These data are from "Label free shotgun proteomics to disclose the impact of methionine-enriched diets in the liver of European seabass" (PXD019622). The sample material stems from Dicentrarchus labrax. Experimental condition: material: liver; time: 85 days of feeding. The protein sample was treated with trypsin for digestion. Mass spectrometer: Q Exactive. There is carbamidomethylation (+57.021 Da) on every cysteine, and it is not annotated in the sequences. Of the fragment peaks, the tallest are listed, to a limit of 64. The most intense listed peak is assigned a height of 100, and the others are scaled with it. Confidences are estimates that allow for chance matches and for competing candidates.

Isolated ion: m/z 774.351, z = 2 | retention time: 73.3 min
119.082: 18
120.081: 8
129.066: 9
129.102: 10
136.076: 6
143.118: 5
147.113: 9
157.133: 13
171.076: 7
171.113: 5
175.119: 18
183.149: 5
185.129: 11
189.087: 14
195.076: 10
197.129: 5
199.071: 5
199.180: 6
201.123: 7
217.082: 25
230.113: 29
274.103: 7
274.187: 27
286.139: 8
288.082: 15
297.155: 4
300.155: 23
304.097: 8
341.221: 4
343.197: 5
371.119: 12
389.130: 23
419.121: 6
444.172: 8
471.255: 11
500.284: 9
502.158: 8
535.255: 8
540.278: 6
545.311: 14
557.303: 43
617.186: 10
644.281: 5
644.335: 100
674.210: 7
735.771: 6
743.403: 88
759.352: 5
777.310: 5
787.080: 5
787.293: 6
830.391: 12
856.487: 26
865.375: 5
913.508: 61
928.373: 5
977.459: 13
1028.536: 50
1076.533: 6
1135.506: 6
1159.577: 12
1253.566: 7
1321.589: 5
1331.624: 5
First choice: TDGDMDGLVSGPEVR
Probability: 0.99
Formula: C62H102N18O26S
Matched intensity: 66%
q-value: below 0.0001
Neutral mass: 1546.687 Da
Stretches of unproven order: T1-D2, P12-E13
Annotation: internal GL-CO 143.12; internal GL 171.11; y1+ 175.12; a2+ 189.09; b2-H2O+ 199.07; b2+ 217.08; b3+ 274.10; y2+ 274.19; internal DGL 286.14; internal DGD 288.08; internal GDM 304.10; b4-H2O+ 371.12; b4+ 389.13; internal DGDM 419.12; y4+ 500.28; b5-H2O+ 502.16; y5-NH3+ 540.28; y5+ 557.30; b6-H2O+ 617.19; y6+ 644.34; b7-H2O+ 674.21; y7+ 743.40; b8-H2O+ 787.29; y8+ 856.49; y9+ 913.51; y10+ 1028.54; y11+ 1159.58; y13+ 1331.62